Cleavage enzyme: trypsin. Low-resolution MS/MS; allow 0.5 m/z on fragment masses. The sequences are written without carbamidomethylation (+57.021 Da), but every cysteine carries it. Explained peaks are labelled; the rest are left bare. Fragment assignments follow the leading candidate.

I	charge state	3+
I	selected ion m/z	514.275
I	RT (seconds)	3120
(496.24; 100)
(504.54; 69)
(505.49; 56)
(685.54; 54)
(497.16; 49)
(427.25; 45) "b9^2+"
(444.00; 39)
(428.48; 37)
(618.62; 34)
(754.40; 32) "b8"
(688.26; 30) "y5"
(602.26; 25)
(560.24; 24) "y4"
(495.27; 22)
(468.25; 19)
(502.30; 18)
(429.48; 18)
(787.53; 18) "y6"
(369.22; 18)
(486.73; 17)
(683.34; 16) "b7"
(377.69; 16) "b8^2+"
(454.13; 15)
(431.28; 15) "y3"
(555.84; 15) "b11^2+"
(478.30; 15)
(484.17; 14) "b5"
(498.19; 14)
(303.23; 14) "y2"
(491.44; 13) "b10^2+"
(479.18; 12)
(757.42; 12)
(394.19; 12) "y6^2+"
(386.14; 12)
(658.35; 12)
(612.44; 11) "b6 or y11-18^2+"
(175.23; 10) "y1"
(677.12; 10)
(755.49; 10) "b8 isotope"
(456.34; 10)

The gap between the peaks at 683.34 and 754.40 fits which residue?
The step is 71.06; alanine (A) has residue mass 71.04 and matches it.

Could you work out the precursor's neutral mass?
1539.803 Da. Working: subtract the proton mass 1.00728 from the m/z, then multiply by 3.

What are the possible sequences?
VAEAIQAAVQEQQR, confident, 99%

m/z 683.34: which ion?
m/z 683.34: b7, the first 7 residues (VAEAIQA), charge 1+.

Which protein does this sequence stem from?
Coiled-coil domain-containing protein 91 (Ccdc91, Q9D8L5, Mus musculus), residues 352 to 365 (not unique: other genes encoding it, 2).

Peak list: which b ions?
b5, b7, b8, b9, b10 and b11.